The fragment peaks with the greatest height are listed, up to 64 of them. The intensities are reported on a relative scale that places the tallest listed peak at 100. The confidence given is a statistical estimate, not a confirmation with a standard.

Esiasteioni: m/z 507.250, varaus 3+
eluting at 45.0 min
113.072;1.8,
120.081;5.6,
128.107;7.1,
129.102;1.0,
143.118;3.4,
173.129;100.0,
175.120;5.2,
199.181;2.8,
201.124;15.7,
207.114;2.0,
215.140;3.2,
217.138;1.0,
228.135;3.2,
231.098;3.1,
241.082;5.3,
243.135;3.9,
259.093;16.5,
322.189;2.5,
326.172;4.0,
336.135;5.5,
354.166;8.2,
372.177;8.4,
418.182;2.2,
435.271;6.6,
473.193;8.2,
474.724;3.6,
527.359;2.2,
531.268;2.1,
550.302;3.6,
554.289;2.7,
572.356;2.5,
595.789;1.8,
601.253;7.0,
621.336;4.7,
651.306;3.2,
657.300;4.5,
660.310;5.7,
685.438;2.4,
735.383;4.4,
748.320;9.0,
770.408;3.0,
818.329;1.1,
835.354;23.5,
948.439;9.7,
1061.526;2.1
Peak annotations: y1+ +R (175.120) | y4+ +Q[Deamidated]HC[Carbamidomethyl] (601.253) | y5+ +F (748.320) | y6+ +S (835.354) | y6++ (418.182) | y7+ +L (948.439) | y7++ (474.724) | y8+ +I (1061.526) | y8++ (531.268) | y9++ +E (595.789) | y10++ +E (660.310) | b2+ +SI (201.124) | y6-NH3+ (818.329) | y10-H2O++ (651.306) | b5-H2O+ (554.289) | a2+ (173.129) | int IE-CO (215.140) | int EE-CO (231.098) | int EE-H2O (241.082) | int IE (243.135) | int EE (259.093) | int IEE-H2O (354.166) | int IEE (372.177) | immonium F (120.081)
Top hit: SIEEILSFQ[Deamidated]HC[Carbamidomethyl]R (highly likely)
Mods: deamidation on Q9 and carbamidomethylation on C11
Chemical formula: C65H102N18O22S
Share of listed intensity explained: 76%
Organism: Homo sapiens
Precursor neutral mass: 1518.728 Da
Order not shown by the fragments: S1-I2, Q9-C11

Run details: This sample is of Homo sapiens origin. enzyme=trypsin. Frag. method: HCD.